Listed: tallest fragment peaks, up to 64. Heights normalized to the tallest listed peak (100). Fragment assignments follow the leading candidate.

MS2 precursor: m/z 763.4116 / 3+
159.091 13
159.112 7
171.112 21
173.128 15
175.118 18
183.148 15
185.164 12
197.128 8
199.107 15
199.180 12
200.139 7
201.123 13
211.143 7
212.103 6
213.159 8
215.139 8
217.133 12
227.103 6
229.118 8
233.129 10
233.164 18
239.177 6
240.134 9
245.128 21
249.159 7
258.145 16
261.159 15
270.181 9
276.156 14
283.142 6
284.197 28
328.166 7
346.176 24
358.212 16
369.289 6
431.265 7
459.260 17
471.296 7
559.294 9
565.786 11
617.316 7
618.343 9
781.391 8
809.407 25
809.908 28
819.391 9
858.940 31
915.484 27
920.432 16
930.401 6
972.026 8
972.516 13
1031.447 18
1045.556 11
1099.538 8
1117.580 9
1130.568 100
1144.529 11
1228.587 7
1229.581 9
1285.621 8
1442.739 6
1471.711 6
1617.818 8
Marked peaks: y2 +EK = 276.156, y6 = 618.343, y10 = 1117.580, y10^2+ = 559.294, y15 = 1617.818, y15^2+ = 809.407, y16^2+ +V = 858.940, y17^2+ +L = 915.484, y18^2+ +L = 972.026, y19^2+ +F = 1045.556, b2 +TP = 199.107, b3 +F = 346.176, b4 +L = 459.260, y2-H2O = 258.145, b3-H2O = 328.166, a2 = 171.112, a4 = 431.265, internal-LVG = 270.181, internal-PFL = 358.212, internal-PFLL = 471.296, y15^2+ isotope = 809.908
Ranking: {"TPFLLVGTQVDLRDDAGTIEK": "90%"}
Mods: none; Molecular formula: C101H166N26O34; Calculated monoisotopic mass: 2287.2060 Da; Precursor mass error: +3.1 ppm; Explained intensity: 37%; Bonds covered: 8 of 20; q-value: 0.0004; Precursor neutral mass: 2287.213 Da; Order not fixed by the main ion series: T1-P2, G7-D11, L12-D15, A16-I19, E20-K21

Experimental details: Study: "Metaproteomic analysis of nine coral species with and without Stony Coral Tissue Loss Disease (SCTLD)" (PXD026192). Sample details: organism: Meandrina meandrites; material: coral nubbin (tissue with skeleton). Protein cleavage by trypsin. Acquired on Orbitrap Fusion Lumos.